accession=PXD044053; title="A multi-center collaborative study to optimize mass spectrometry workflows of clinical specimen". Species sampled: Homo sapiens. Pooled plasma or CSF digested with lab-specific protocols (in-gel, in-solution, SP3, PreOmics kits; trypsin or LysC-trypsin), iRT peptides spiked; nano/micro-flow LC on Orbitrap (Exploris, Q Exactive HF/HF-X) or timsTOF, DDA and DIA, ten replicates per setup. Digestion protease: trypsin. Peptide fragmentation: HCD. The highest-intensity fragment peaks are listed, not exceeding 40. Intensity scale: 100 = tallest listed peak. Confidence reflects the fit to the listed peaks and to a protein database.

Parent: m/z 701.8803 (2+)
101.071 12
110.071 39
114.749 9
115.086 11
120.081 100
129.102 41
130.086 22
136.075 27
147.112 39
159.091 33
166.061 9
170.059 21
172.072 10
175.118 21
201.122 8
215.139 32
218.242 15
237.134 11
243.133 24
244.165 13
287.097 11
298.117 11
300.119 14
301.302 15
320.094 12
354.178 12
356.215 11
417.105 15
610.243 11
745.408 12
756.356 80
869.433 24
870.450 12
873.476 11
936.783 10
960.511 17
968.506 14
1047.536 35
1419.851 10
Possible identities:
* ELLSSQVTQELR (99%)
Elemental formula: C59H103N17O22; Calculated mass: 1401.7464 Da; Backbone bonds with an ion: 6 of 11; Protein: Apolipoprotein E (APOE, P02649); Protein positions: 68-79; Precursor neutral mass: 1401.746 Da; Residues the ladder does not order: E1-L2, V7-L11
Assignments:
1047.536,y9
215.139,a2
243.133,b2
175.118,y1
960.511,y8
968.506,b9-H2O
745.408,y6
101.071,immonium Q
356.215,b3
873.476,y7